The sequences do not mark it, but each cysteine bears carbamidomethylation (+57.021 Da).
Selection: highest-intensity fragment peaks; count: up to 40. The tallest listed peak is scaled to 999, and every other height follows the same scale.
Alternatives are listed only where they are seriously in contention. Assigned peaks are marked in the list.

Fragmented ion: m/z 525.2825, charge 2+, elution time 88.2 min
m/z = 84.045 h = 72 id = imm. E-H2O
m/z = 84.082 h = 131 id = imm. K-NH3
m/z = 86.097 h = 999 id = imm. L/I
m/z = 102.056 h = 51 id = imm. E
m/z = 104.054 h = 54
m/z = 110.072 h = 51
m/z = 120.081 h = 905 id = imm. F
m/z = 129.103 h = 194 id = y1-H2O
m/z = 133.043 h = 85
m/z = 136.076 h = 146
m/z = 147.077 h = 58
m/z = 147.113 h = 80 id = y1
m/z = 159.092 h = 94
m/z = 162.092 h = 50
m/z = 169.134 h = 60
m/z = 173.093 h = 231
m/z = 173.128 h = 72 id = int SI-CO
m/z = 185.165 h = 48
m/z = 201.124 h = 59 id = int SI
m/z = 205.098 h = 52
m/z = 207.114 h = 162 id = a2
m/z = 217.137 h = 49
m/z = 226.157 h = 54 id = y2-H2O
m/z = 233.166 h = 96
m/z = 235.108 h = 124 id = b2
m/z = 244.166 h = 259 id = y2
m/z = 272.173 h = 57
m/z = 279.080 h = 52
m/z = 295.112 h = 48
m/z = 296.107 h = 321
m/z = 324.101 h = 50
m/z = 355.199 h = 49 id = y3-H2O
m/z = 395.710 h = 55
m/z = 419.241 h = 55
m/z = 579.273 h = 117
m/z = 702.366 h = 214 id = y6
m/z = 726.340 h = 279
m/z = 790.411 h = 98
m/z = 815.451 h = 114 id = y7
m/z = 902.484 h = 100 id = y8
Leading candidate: FSISEIEPK, almost certain, 99%
Mods: none
Theoretical neutral mass: 1048.5441 Da
Precursor mass error: +6.1 ppm
Matched intensity: 62%
Taxon: Nematostella vectensis
Observed mass: 1048.550 Da
Stretches of unproven order: S4-E7

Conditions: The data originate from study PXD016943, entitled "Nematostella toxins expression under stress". The biological source of the sample is Nematostella vectensis. Conditions of this sample: material: whole polyps (3 females pooled); strain: North Carolina population; treatment: control (20 °C, normal conditions). The peptides result from digestion with trypsin. How were the spectra acquired? On Q Exactive, using HCD.